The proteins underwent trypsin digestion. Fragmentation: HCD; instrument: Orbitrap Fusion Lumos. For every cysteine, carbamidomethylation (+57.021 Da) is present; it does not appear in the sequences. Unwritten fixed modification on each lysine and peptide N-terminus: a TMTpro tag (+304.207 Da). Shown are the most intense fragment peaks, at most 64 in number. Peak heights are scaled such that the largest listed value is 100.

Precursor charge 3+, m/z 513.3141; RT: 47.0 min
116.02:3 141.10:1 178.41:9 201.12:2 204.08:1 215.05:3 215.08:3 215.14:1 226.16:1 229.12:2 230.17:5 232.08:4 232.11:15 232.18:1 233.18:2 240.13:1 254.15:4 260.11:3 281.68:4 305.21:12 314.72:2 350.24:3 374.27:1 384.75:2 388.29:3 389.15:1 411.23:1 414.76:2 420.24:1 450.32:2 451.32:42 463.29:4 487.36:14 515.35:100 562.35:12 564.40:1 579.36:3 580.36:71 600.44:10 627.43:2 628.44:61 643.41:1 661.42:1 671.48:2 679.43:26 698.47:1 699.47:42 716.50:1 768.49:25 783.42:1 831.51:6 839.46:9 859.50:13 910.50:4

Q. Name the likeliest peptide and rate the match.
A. PLIACVEK
Probability: 0.99

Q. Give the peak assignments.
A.
* 201.12 = internal VE-CO
* 204.08 = internal AC-CO
* 226.16 = y1++
* 229.12 = internal VE
* 232.08 = internal AC
* 232.11 = internal CV-CO
* 260.11 = internal CV
* 281.68 = y2-H2O++
* 305.21 = whole tag
* 374.27 = a1+
* 389.15 = internal CVE
* 411.23 = y4-H2O++
* 420.24 = y4++
* 451.32 = y1+
* 487.36 = a2+
* 515.35 = b2+
* 562.35 = y2-H2O+
* 580.36 = y2+
* 600.44 = a3+
* 628.44 = b3+
* 661.42 = y3-H2O+
* 671.48 = a4+
* 679.43 = y3+
* 699.47 = b4+
* 831.51 = a5+
* 839.46 = y4+
* 859.50 = b5+
* 910.50 = y5+

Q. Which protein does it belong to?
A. Cullin-4A (CUL4A, Q13619), residues 285 to 292.

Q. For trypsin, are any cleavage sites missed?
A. Missed cleavages: none.